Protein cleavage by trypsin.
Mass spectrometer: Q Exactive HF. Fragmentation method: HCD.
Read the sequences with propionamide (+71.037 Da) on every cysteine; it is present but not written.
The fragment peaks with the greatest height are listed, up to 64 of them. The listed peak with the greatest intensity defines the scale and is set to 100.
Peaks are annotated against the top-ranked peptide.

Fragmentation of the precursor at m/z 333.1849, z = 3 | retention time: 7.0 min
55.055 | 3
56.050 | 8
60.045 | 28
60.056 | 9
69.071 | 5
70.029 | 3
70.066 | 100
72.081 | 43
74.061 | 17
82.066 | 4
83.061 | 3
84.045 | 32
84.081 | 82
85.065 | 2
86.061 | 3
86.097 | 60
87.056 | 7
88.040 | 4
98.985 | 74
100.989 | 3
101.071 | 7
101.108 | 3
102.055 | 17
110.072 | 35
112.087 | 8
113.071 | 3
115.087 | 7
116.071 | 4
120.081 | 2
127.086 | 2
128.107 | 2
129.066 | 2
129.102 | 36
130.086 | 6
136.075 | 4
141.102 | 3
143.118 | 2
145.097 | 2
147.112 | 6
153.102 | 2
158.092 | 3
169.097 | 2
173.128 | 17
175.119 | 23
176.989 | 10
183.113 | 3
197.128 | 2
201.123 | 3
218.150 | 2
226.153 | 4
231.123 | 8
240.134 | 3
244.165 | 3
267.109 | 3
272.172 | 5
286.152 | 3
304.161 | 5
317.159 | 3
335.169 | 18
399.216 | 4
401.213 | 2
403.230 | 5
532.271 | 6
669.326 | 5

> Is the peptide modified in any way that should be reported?
No, there is none to report.

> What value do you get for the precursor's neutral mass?
996.533 Da, where the mass equals 3 times (m/z − 1.00728).

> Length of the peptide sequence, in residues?
A total of 8 residues.

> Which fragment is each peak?
84.081  imm. K-NH3
86.097  imm. L/I
72.081  imm. V
110.072  imm. H
84.045  imm. E-H2O
60.045  a1
175.119  y1
335.169  y5^2
173.128  a2
102.055  imm. E
112.087  imm. R-NH3
532.271  y4
669.326  y5
403.230  y3
304.161  y2
399.216  y6^2
286.152  y2-H2O
158.092  y1-NH3
101.108  imm. K
201.123  b2
183.113  b2-H2O

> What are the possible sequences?
SIKHEVER - very high, 99%

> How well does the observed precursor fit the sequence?
A theoretical m/z of 333.1857 puts the error at -2.4 ppm.

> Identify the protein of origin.
Mitochondrial disaggregase (CLPB, Q9H078), residues 621 to 628.

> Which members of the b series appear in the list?
b2.

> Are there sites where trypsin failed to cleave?
Missed cleavage count: 1; located after K3.